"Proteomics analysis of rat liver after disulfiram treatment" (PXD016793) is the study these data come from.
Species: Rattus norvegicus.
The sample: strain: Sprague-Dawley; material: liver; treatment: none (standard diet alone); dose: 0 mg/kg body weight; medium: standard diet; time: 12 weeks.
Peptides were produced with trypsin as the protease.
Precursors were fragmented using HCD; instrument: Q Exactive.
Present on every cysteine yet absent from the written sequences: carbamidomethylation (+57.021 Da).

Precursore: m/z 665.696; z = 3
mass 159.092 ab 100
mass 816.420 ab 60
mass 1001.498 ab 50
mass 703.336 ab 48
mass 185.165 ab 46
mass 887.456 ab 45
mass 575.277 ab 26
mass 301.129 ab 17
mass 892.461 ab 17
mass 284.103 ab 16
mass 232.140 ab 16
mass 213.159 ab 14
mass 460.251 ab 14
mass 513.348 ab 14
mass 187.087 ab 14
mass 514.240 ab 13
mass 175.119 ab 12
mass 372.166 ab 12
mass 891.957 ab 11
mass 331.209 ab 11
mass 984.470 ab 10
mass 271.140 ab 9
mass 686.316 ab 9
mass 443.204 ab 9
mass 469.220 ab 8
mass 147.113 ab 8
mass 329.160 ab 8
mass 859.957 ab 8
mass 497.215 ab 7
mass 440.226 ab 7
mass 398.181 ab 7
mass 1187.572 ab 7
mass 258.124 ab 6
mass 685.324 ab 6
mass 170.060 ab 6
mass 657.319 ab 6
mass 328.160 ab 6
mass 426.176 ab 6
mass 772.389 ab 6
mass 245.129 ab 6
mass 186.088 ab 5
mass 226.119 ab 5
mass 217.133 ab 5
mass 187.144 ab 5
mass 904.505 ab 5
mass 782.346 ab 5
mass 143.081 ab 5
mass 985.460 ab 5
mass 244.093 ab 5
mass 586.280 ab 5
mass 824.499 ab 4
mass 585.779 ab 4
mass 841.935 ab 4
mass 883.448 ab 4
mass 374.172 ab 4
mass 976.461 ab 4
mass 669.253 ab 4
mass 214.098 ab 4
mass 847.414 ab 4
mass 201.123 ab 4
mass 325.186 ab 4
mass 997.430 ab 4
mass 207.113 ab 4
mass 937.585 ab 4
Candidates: {"IVTGGSDNHLILM(ox)DLRPK": 0.60, "anything else": 0.40}
Peak annotations: [(147.11, "y1"), (185.17, "a2"), (213.16, "b2"), (513.35, "y4"), (824.50, "y7-CH4SO"), (859.96, "y16-CH4SO++"), (883.45, "y16-NH3++"), (891.96, "y16++"), (892.46, "y16++ 13C"), (937.59, "y8-CH4SO")]